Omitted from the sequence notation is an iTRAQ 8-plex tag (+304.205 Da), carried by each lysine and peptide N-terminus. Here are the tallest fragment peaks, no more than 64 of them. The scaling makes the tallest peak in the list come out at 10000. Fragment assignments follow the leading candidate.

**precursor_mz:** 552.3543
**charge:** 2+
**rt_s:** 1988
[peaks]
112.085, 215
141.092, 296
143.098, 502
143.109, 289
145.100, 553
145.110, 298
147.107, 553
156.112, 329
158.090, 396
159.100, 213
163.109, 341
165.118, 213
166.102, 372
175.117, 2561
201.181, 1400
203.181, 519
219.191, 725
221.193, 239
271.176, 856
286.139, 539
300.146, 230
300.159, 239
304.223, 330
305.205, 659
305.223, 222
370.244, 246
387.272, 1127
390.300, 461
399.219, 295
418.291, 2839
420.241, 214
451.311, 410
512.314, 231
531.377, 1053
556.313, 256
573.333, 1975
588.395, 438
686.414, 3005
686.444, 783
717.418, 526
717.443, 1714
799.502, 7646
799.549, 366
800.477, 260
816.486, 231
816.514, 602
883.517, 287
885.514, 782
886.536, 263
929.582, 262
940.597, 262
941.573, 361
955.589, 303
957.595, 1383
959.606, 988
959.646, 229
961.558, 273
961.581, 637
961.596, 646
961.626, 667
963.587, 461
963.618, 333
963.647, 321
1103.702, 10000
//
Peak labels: 175.117 y1, 387.272 y3, 573.333 y5, 686.414 y6, 418.291 b1, 531.377 b2, 588.395 b3, 717.443 b4, 816.514 b5, 929.582 b6, 158.090 y1-NH3, 271.176 y2-NH3, 370.244 y3-NH3, 556.313 y5-NH3, 390.300 a1, 1103.702 p, 286.139 internal GEV, 399.219 internal IGEV, 112.085 imm. R-NH3
Sequences that fit:
- LIGEVLR (99%)
Modifications: only the fixed ones | Monoisotopic mass: 1102.7017 Da | Precursor mass error: -6.9 ppm | Bond coverage: 6 of 6 | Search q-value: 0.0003 | Protein match: Small ribosomal subunit protein uS8 (rps8, A0A097QTG1) | Species: Thermococcus eurythermalis | Measured neutral mass: 1102.694 Da

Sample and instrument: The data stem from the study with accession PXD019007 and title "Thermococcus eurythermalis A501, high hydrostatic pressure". The analysed material came from Thermococcus eurythermalis. Quantitative proteomics of the hyperthermophilic, piezophilic archaeon Thermococcus eurythermalis A501 under extreme stresses, here high hydrostatic pressure. Cells grown at 40 MPa (at 85°C and 95°C) were compared with the optimal condition (85°C, pH 7, 2.3% NaCl, 10 MPa), using quadruplicate cultures and 8-plex iTRAQ labelling. Sample conditions: strain: A501; material: cells; medium: Thermococcales rich medium; genome: CP008887-CP008888. The enzyme used for digestion was trypsin. The instrument used was TripleTOF 5600.